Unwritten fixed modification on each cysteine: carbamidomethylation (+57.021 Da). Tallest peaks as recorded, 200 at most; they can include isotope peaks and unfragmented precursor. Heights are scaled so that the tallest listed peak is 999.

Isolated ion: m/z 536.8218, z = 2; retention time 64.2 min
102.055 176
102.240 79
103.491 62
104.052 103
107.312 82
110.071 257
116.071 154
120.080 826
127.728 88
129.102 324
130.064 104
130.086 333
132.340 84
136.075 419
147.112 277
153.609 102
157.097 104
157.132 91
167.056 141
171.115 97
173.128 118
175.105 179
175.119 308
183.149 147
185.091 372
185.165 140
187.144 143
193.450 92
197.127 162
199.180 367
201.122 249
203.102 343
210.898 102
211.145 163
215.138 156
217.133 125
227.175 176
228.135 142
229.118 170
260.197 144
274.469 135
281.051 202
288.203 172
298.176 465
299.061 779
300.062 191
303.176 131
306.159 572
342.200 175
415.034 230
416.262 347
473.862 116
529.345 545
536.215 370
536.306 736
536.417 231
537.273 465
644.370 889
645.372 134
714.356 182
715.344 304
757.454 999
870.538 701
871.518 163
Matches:
1. TTLLDILAGR | very high
Mods: none | Explained intensity: 33% | Order taken from the database: A8-G9
Assignments: 175.105 -> a2 | 175.119 -> y1 | 185.091 -> b2-18 | 203.102 -> b2 | 298.176 -> b3-18 | 303.176 -> y3 | 342.200 -> int LLD | 416.262 -> y4 | 529.345 -> y5 | 644.370 -> y6 | 645.372 -> y6+i | 757.454 -> y7 | 870.538 -> y8

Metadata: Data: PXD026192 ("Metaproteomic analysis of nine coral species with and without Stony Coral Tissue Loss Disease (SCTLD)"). Coral skeleton with tissue was lysed in 5% SDS by brushing and tip sonication, then reduced (DTT), alkylated (CAA) and trypsin-digested on micro S-traps; label-free bottom-up LC-MS/MS on an Orbitrap Fusion Lumos. Conditions of this sample: organism: Dichocoenia stokesii; material: coral nubbin (tissue with skeleton). Protease: trypsin. Acquired on Orbitrap Fusion Lumos.